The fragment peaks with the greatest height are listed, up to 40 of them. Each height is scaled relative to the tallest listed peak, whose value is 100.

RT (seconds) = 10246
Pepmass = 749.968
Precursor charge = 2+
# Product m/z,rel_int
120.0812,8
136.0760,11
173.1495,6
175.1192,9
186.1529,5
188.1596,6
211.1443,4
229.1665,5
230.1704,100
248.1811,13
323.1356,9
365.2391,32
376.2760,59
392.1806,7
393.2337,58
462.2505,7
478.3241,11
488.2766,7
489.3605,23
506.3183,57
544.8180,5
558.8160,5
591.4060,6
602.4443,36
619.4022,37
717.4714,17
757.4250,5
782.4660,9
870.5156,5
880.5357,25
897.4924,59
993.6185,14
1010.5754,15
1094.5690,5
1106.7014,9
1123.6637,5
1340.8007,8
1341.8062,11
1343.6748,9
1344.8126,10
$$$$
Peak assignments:
ion	m/z
y1+ +K(tmt)	376.2760
y2+ +I	489.3605
y3+ +I	602.4443
y4+ +D	717.4714
y5+ +Y	880.5357
y6+ +I	993.6185
y7+ +L	1106.7014
b1+ +(tmt)-Y	393.2337
b2+ +L	506.3183
b3+ +I	619.4022
b4+ +Y	782.4660
b5+ +D	897.4924
b6+ +I	1010.5754
b7+ +I	1123.6637
a1+	365.2391
a2+	478.3241
a3+	591.4060
internal-IYD	392.1806
immonium Y	136.0760
intact tag	230.1704
Interpretation: (tmt)-YLIYDIIK(tmt) [confident]
Calculated monoisotopic mass: 1497.9212 Da; Backbone bonds with an ion: 7 of 7; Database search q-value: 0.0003; Organism: Homo sapiens; Precursor neutral mass: 1497.921 Da; Order not fixed by the main ion series: none

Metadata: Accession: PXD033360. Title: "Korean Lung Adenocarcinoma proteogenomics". Sampled organism(s): Homo sapiens. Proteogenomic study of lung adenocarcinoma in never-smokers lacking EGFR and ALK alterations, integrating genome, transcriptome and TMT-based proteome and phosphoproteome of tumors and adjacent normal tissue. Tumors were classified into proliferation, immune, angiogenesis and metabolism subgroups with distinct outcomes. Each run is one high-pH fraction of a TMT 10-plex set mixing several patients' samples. Protease for the digest: trypsin. These are HCD spectra acquired on Q Exactive.